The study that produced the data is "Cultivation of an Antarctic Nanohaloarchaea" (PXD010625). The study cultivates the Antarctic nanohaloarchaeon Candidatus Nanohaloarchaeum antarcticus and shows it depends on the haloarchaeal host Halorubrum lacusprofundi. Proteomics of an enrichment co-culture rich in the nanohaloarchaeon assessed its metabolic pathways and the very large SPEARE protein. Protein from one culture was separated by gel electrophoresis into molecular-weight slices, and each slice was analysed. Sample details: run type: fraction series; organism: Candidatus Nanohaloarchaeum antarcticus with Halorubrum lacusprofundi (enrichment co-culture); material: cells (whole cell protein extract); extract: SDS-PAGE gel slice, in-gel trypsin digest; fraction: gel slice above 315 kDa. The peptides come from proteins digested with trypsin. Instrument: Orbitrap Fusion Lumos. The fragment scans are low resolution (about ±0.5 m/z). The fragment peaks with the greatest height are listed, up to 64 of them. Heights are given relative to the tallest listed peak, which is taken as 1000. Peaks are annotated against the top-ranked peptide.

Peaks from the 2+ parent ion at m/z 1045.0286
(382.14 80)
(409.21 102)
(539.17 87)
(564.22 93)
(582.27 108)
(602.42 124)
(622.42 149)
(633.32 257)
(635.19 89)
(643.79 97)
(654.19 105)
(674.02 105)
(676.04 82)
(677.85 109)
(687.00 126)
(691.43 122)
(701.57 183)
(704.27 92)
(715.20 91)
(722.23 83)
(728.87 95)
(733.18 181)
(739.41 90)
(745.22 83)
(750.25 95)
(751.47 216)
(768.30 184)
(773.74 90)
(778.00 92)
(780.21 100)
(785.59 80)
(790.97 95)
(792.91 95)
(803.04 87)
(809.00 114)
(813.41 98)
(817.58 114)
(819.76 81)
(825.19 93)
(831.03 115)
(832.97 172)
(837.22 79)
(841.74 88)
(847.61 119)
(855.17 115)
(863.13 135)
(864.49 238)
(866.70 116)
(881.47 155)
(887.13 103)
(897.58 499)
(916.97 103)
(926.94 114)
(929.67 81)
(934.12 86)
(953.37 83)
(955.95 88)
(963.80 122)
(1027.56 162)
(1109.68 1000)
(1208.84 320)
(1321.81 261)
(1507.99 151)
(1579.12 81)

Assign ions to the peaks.
602.42: y5 | 701.57: y6 | 897.58: y8 | 1109.68: y10 | 1208.84: y11 | 1321.81: y12 | 1507.99: y14 | 382.14: b3 | 582.27: b5 | 768.30: b7 | 881.47: b8 | 564.22: b5-H2O | 750.25: b7-H2O

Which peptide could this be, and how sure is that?
SFM(+15.99)EAGELVPDPVVNEIVK
ID confidence: near certain
Alternatives: none found

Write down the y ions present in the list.
y5, y6, y8, y10, y11, y12 and y14.

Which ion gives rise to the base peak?
That's y10 at m/z 1109.68, in other words the last 10 residues (PDPVVNEIVK), charge 1+.

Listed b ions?
b3, b5, b7 and b8.